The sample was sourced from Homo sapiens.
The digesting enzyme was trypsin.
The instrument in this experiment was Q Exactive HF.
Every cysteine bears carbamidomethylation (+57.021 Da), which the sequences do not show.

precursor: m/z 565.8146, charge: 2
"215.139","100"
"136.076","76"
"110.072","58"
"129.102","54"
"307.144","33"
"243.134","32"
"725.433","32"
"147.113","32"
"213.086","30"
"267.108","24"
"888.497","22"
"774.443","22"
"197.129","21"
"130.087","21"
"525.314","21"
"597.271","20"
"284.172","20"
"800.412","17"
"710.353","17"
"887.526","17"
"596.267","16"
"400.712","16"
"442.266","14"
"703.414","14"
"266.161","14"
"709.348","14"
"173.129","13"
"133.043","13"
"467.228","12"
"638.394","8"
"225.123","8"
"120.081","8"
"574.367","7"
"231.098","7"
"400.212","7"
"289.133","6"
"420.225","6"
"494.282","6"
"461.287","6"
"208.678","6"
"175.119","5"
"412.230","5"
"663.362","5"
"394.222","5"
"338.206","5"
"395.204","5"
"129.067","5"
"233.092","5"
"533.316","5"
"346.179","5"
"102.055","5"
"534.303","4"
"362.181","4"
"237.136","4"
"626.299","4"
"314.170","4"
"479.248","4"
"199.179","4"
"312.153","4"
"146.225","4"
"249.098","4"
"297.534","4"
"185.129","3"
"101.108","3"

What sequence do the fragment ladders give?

Precursor at m/z 565.8146 and 2+, hence neutral mass 1129.615 Da.

From the C-terminus, the y series, with water plus one proton (19.018) as its origin:
y1 147.113: +128.095 = K
y2 284.172: +137.059 = H
y3 412.230: +128.058 = Q
y4 525.314: +113.084 = L/I
y5 638.394: +113.080 = L/I
y6 725.433: +87.039 = S
y7 888.497: +163.064 = Y
Delta mass, final y ion to intact peptide (MH+): 242.12 = a gap that may be E + L/I, or K + N (this step gives no order)

Together the steps give <gap 242.12>YSLLQHK, with each open stretch written as its mass. Any L could be I.

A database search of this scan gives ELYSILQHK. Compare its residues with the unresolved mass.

- EL: calculated 242.127, observed 242.12
Calculated mass 1129.613 Da; observed 1129.615 Da.

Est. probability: 99%
Ion assignments: 101.11: K immonium | 102.06: a1 | 110.07: H immonium | 129.10: y1-H2O | 130.09: y1-NH3 | 136.08: Y immonium | 147.11: y1 | 215.14: a2 | 225.12: b2-H2O | 243.13: b2 | 266.16: y2-H2O | 284.17: y2 | 394.22: y3-H2O | 395.20: y3-NH3 | 412.23: y3 | 442.27: int(SILQ) | 525.31: y4 | 638.39: y5 | 725.43: y6 | 888.50: y7